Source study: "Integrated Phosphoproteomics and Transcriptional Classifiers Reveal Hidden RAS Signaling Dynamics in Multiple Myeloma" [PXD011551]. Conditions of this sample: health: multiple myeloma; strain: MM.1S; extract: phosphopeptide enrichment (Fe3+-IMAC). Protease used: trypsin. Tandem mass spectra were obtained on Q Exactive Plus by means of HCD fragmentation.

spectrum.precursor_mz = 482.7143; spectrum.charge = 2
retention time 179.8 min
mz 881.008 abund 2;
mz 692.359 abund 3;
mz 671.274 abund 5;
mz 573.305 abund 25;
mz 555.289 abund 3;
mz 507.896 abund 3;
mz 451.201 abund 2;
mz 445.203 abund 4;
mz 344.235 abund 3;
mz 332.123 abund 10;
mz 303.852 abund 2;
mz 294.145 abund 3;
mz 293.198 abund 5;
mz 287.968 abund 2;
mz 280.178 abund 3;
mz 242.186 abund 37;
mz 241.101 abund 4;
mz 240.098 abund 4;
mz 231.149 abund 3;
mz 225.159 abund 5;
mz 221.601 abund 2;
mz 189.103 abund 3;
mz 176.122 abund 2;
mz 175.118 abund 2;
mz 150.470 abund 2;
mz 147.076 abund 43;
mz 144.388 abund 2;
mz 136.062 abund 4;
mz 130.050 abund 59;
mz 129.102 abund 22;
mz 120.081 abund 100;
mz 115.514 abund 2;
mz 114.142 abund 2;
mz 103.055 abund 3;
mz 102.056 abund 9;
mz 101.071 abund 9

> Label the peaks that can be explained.
ion	m/z
y1	147.076
y2	294.145
b2	242.186
b5	671.274
y1-NH3	130.050
b2-NH3	225.159
b5-H3PO4	573.305
immonium Q	101.071
immonium F	120.081

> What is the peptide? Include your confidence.
KLS[+79.9663]FDFQ
P(correct): 90%

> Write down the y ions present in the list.
y1 and y2.

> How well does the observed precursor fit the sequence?
The calculated m/z equals 482.7124; accordingly, the error equals +3.9 ppm.